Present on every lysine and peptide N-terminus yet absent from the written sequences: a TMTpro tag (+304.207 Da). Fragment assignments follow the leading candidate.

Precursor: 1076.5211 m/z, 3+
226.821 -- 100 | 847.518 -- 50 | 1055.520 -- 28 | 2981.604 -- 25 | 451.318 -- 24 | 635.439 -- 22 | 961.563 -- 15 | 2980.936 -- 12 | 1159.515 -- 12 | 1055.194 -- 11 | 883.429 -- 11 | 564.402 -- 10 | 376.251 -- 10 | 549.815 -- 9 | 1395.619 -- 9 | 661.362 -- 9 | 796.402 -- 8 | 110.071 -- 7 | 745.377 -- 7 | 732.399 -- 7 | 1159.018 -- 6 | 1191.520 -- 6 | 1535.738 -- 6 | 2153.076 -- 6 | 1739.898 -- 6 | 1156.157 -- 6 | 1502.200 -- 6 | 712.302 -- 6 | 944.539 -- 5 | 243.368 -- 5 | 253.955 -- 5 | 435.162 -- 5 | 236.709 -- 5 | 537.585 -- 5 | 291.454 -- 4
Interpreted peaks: imm. H 110.071, b1 376.251, y1 451.318, y7^2 549.815, y2 564.402, y3 635.439, b4-CH4SO 661.362, b5-CH4SO 732.399, b5 796.402, y5 847.518, b6 883.429, y6-NH3 944.539, y6 961.563, parent-CH4SO^3 1055.194, parent-CH4SO^3 iso1 1055.520, b12-CH4SO 1395.619
Top candidate: AAM(ox)MASSEGGMDIEEVAEHNPDAIK (confidence 50%); AAMM(ox)ASSEGGMDIEEVAEHNPDAIK (confidence 40%)
Protein match: Succinate--CoA ligase [ADP-forming] subunit beta (sucC, Q6MGW1) | Neutral mass: 3226.541 Da

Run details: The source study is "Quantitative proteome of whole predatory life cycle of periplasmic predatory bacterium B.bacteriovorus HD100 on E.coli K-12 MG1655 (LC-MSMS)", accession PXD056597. Taxon: Bdellovibrio bacteriovorus HD100. Experimental condition: strain: HD100 and K-12 MG1655; material: cell pellet; genotype: wild type; medium: Ca/HEPES buffer. Enzyme used for proteolysis: trypsin. The mass spectrometer was Orbitrap Fusion Lumos.